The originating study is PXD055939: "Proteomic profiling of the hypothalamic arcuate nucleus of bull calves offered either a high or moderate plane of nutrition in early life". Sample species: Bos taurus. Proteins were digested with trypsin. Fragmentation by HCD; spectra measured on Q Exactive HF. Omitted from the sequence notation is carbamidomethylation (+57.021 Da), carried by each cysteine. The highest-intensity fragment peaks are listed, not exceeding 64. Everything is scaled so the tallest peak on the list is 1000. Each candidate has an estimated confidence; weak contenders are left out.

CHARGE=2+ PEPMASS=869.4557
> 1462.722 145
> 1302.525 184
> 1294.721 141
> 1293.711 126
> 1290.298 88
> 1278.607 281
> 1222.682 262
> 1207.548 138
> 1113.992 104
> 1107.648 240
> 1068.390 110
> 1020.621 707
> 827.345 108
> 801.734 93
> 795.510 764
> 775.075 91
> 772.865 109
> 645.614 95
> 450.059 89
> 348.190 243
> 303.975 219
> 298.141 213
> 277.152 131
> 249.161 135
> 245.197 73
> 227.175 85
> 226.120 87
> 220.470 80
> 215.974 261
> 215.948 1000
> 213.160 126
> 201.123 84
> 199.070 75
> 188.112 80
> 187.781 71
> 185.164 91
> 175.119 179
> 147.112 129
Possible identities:
  ESVEADSPQPPLTLVR (90%)
Modifications: none; Elemental formula: C75H124N20O27; Monoisotopic mass: 1736.8945 Da; Error: +1.4 ppm; Share of listed intensity explained: 37%; Backbone bonds with an ion: 6 of 15; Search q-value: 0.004; Species: Bos taurus; Residues whose order the peaks leave open: E1-E4, P8-Q9, P10-V15
Marked peaks:
y1	175.12
b2-H2O	199.07
b3-H2O	298.14
y7	795.51
y9	1020.62
y10	1107.65
y11	1222.68
y12	1293.71
y12 iso1	1294.72